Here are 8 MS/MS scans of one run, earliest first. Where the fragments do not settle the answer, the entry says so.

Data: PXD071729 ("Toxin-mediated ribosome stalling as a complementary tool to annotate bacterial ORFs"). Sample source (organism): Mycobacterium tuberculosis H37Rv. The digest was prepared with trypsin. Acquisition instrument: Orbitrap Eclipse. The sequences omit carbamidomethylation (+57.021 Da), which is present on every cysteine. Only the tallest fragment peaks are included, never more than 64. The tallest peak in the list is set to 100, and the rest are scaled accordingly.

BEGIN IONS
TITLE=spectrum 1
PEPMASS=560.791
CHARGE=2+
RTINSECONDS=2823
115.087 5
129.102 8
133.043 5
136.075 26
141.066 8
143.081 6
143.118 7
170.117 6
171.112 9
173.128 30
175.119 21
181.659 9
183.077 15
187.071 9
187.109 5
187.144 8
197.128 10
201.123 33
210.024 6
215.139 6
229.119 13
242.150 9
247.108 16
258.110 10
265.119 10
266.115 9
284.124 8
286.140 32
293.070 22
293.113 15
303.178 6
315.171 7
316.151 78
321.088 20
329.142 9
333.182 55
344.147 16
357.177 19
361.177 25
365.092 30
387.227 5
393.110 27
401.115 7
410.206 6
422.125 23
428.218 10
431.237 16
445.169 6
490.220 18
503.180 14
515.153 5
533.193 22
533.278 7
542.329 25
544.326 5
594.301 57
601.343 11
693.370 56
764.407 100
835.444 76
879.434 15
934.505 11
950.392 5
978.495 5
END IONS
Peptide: AAVDYGGAQIR
Assignment confidence: 99%
Also possible: -
Peak annotations: 115.087 [a(2)]; 136.075 [immonium Y]; 143.081 [b(2)]; 175.119 [y(1)]; 242.150 [b(3)]; 357.177 [b(4)]; 544.326 [y(5)]; 601.343 [y(6)]; 764.407 [y(7)]; 879.434 [y(8)]; 978.495 [y(9)]

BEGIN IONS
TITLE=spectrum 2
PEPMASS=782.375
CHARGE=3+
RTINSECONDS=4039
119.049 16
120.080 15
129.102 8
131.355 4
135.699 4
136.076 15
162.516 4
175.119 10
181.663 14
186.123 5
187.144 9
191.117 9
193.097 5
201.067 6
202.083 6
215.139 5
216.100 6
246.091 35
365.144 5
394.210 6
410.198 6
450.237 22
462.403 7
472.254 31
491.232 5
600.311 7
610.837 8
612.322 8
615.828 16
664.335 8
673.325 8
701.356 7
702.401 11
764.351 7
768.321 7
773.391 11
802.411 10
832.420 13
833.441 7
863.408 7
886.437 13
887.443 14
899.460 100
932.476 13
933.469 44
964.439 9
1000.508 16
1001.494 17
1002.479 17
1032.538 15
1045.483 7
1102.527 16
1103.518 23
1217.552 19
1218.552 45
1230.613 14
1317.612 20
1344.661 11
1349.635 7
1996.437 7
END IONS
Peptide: SGGYTASSGITFSQTPTTQPAER as its M+1 isotope
Assignment confidence: 90%
Also possible: -
Peak annotations: 120.080 [immonium F]; 136.076 [immonium Y]; 175.119 [y(1)]; 202.083 [b(3)]; 365.144 [b(4)]; 450.237 [y(8)^2+]; 472.254 [y(4)]; 600.311 [y(5)]; 673.325 [y(12)-NH3^2+]; 701.356 [y(6)]; 768.321 [b(9)]; 802.411 [y(7)]; 899.460 [y(8)]; 964.439 [b(11)-H2O]; 1000.508 [y(9)]; 1344.661 [y(12)-H2O]

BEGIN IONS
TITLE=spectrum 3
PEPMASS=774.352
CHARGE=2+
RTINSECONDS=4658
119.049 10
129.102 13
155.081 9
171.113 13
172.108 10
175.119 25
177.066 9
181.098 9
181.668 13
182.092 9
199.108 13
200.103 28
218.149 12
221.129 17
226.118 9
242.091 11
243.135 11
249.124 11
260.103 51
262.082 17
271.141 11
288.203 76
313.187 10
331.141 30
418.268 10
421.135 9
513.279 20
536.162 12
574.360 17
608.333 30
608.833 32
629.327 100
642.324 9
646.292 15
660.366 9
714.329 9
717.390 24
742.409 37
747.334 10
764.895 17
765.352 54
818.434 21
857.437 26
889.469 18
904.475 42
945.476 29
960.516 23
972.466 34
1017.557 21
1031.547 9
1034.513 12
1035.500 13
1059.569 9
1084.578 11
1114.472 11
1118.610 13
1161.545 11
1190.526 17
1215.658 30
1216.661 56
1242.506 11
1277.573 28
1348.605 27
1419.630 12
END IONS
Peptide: QAASW(+31.99)DDLPEDIR
Assignment confidence: 90%
Also possible: -
Peak annotations: 172.108 [a(2)]; 175.119 [y(1)]; 182.092 [b(2)-H2O]; 200.103 [b(2)]; 271.141 [b(3)]; 288.203 [y(2)]; 421.135 [int. SW(+31.99)D]; 536.162 [int. SW(+31.99)DD]; 629.327 [y(5)]; 742.409 [y(6)]; 765.352 [p-H2O^2+]; 857.437 [y(7)]; 972.466 [y(8)]; 1190.526 [y(9)]; 1277.573 [y(10)]; 1348.605 [y(11)]; 1419.630 [y(12)]

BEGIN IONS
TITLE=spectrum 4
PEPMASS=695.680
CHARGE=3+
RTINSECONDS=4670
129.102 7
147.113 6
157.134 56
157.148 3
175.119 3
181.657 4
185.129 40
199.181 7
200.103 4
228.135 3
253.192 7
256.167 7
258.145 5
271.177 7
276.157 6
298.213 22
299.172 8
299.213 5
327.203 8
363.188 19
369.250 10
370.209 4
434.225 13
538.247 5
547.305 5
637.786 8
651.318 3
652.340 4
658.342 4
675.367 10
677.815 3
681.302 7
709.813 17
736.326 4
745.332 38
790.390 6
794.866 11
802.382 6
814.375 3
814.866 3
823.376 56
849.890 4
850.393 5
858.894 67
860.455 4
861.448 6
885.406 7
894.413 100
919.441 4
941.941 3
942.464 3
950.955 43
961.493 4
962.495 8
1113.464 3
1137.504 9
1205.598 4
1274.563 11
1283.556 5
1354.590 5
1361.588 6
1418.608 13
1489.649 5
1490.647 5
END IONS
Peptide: ALIAAGVAGSHW(+31.99)EDQLASEK
Assignment confidence: 90%
Also possible: -
Peak annotations: 129.102 [y(1)-H2O]; 147.113 [y(1)]; 157.134 [a(2)]; 185.129 [b(2)]; 200.103 [int. AAG]; 228.135 [int. AGV]; 256.167 [int. IAA]; 258.145 [y(2)-H2O]; 276.157 [y(2)]; 298.213 [b(3)]; 299.172 [int. AAGV]; 363.188 [y(3)]; 369.250 [b(4)]; 434.225 [y(4)]; 547.305 [y(5)]; 637.786 [y(10)^2+]; 658.342 [y(6)-NH3]; 675.367 [y(6)]; 681.302 [y(11)^2+]; 709.813 [y(12)^2+]; 736.326 [y(13)-H2O^2+]; 745.332 [y(13)^2+]; 790.390 [y(7)]; 794.866 [y(14)^2+]; 814.375 [y(15)-H2O^2+]; 814.866 [y(15)-NH3^2+]; 823.376 [y(15)^2+]; 849.890 [y(16)-H2O^2+]; 850.393 [y(16)-H2O^2+ isotope]; 858.894 [y(16)^2+]; 885.406 [y(17)-H2O^2+]; 894.413 [y(17)^2+]; 919.441 [y(8)]; 950.955 [y(18)^2+]; 1137.504 [y(9)]; 1274.563 [y(10)]; 1361.588 [y(11)]; 1418.608 [y(12)]; 1489.649 [y(13)]; 1490.647 [y(13) isotope]

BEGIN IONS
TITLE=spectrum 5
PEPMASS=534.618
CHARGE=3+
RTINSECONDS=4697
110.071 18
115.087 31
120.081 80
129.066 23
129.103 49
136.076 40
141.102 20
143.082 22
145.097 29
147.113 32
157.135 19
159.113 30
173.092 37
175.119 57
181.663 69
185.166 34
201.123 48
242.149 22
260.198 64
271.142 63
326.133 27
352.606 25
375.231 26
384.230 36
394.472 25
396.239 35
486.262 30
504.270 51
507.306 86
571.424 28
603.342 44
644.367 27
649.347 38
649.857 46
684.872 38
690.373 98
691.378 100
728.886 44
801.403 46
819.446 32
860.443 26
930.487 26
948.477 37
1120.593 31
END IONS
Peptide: AAQLVTAEQSVEDLK
Assignment confidence: 99%
Also possible: -
Peak annotations: 115.087 [a(2)]; 129.103 [y(1)-H2O]; 143.082 [b(2)]; 147.113 [y(1)]; 260.198 [y(2)]; 271.142 [b(3)]; 375.231 [y(3)]; 384.230 [b(4)]; 486.262 [y(4)-H2O]; 504.270 [y(4)]; 603.342 [y(5)]; 690.373 [y(6)]; 801.403 [y(7)-NH3]

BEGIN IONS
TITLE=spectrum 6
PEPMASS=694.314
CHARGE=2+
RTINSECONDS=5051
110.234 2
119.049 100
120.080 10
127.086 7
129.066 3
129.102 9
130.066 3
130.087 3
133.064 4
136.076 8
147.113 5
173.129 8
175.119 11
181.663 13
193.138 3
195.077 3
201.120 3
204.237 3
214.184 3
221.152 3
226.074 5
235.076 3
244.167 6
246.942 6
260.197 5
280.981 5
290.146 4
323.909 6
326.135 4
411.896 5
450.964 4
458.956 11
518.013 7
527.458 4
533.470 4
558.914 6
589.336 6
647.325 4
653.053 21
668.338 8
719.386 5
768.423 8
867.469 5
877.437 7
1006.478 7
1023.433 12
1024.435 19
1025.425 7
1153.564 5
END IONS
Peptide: M(+15.99)SFENW(+31.99)DAVLK
Assignment confidence: 35%
Also possible: something else (65%)
Peak annotations: 120.080 [immonium F]; 129.102 [y(1)-H2O]; 130.087 [y(1)-NH3]; 147.113 [y(1)]; 235.076 [b(2)]; 260.197 [y(2)]; 877.437 [y(7)]; 1006.478 [y(8)]; 1153.564 [y(9)]

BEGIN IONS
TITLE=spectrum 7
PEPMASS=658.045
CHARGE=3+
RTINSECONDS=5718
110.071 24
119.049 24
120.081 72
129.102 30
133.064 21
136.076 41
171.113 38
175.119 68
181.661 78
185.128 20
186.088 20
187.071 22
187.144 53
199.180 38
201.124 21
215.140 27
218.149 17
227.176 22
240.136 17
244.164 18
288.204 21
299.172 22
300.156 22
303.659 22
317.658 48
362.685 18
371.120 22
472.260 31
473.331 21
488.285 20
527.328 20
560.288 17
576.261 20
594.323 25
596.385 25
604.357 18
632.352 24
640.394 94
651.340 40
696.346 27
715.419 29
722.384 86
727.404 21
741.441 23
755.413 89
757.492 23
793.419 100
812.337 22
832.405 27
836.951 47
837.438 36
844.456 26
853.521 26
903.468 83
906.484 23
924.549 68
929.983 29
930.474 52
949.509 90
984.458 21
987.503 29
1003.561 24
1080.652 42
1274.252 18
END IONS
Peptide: KAVPTVVTGAVGVAAYEALR
Assignment confidence: 99%
Also possible: -
Peak annotations: 136.076 [immonium Y]; 175.119 [y(1)]; 288.204 [y(2)]; 299.172 [int. GVAA]; 317.658 [y(5)-NH3^2+]; 488.285 [y(4)]; 596.385 [b(6)]; 651.340 [y(5)]; 722.384 [y(6)]; 793.419 [y(7)]; 853.521 [b(9)]; 924.549 [b(10)]; 949.509 [y(9)]; 1080.652 [b(12)]

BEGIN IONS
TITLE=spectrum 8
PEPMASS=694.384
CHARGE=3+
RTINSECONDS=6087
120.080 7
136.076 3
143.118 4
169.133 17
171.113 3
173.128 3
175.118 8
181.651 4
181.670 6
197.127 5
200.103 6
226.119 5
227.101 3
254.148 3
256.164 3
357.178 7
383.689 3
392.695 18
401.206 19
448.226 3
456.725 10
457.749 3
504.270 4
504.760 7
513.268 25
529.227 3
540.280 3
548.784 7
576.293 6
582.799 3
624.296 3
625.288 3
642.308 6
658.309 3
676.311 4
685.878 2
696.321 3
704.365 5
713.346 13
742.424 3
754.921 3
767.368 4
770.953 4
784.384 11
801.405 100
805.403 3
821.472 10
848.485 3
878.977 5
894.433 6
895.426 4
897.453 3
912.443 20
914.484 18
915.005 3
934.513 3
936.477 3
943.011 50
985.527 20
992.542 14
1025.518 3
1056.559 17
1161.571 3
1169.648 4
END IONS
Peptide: PVGADTGLTAIRDDLIAGVAR
Assignment confidence: 90%
Also possible: -
Peak annotations: 169.133 [a(2)]; 175.118 [y(1)]; 197.127 [b(2)]; 254.148 [b(3)]; 685.878 [y(13)^2+]; 742.424 [y(14)^2+]; 770.953 [y(15)^2+]; 821.472 [y(16)^2+]; 878.977 [y(17)^2+]; 914.484 [y(18)^2+]; 934.513 [y(19)-NH3^2+]; 943.011 [y(19)^2+]; 992.542 [y(20)^2+]